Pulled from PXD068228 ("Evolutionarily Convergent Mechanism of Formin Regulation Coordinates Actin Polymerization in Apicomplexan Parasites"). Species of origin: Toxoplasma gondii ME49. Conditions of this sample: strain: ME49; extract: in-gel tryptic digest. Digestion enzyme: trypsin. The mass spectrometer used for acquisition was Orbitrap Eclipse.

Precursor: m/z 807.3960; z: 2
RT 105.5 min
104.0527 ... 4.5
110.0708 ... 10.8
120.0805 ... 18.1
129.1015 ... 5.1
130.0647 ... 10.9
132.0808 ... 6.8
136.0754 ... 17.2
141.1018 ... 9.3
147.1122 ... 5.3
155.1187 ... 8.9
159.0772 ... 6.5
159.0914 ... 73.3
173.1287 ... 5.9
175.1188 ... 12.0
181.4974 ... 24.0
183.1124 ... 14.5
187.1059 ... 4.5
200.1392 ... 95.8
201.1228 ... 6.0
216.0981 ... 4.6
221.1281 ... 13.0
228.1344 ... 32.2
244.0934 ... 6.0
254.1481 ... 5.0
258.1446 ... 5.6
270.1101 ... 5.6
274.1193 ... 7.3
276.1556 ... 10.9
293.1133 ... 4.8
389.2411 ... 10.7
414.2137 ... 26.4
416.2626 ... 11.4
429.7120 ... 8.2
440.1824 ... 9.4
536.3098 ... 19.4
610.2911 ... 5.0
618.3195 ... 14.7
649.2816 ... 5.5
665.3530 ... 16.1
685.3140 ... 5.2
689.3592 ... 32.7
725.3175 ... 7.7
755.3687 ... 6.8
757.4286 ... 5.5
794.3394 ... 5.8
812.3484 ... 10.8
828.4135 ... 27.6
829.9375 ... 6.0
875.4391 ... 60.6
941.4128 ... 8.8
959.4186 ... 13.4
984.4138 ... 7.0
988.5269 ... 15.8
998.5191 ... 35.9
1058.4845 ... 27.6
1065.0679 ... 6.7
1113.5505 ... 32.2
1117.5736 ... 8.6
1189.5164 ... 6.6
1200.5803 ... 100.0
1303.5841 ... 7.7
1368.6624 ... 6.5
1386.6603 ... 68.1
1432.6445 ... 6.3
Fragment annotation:
imm(F): 120.0805
y1-H2O: 129.1015
imm(Y): 136.0754
y1: 147.1122
imm(W): 159.0914
a2: 200.1392
b2: 228.1344
y2-H2O: 258.1446
WS internal: 274.1193
y2: 276.1556
YE internal: 293.1133
y3: 389.2411
b3: 414.2137
YEF internal: 440.1824
y4: 536.3098
y5: 665.3530
y11-NH3^2: 685.3140
y6: 828.4135
y8: 998.5191
y9: 1113.5505
y10: 1200.5803
y11-H2O: 1368.6624
y11: 1386.6603
Putative IDs:
- NLWSDGLYEFIEK, secure
PTMs: none
Calculated monoisotopic mass: 1612.7773 Da
Matched intensity: 59%
Bond coverage: 10 of 12
From protein: CERLI1-like PH domain-containing protein (TGME49_315160, A0A125YS78)
Taxon: Toxoplasma gondii
Observed mass: 1612.777 Da
Residues the ladder does not order: N1-L2, G6-L7